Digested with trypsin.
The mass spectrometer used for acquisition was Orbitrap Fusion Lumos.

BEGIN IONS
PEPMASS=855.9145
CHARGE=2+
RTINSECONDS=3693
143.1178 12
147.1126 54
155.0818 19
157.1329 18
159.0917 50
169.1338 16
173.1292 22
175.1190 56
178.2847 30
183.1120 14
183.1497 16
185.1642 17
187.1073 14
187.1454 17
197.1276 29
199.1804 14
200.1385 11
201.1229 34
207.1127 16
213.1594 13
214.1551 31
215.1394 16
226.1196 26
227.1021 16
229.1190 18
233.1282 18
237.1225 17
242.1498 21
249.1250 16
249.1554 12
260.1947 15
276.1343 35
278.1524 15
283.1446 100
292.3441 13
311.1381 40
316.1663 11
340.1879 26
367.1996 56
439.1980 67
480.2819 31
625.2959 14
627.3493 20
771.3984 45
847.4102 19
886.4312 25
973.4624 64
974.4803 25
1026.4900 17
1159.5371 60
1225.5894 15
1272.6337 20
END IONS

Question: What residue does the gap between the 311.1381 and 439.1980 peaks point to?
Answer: Gap: 128.0599 | Match: glutamine (Q) | Residue mass: 128.0586

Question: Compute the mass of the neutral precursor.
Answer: Computed: 1709.814 Da. Method: (m/z − 1.00728) × 2.

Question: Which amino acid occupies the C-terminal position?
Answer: K (lysine).

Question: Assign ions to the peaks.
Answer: 147.11 = y1 +K | 367.20 = y3 +GY | 480.28 = y4 +I | 627.35 = y5 +F | 771.40 = y7 +GS | 886.43 = y8 +D | 973.46 = y9 +S | 1159.54 = y10 +W | 1272.63 = y11 +L | 311.14 = b2 +YF | 439.20 = b3 +Q | 283.14 = a2 | 214.16 = internal QL-CO | 242.15 = internal QL | 276.13 = internal FQ | 159.09 = imm(W)

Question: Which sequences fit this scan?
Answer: YFQLWSDGSFIGYK
Posterior probability: 99%

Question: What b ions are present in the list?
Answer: b2 and b3.

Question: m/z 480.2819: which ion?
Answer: The peak at m/z 480.2819 belongs to y4, i.e. the last 4 residues (IGYK), charge 1+.

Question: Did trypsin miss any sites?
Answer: Missed sites: 0.

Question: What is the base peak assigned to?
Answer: The signal at m/z 283.1446 is annotated a2: the first 2 residues (YF), charge 1+, minus CO.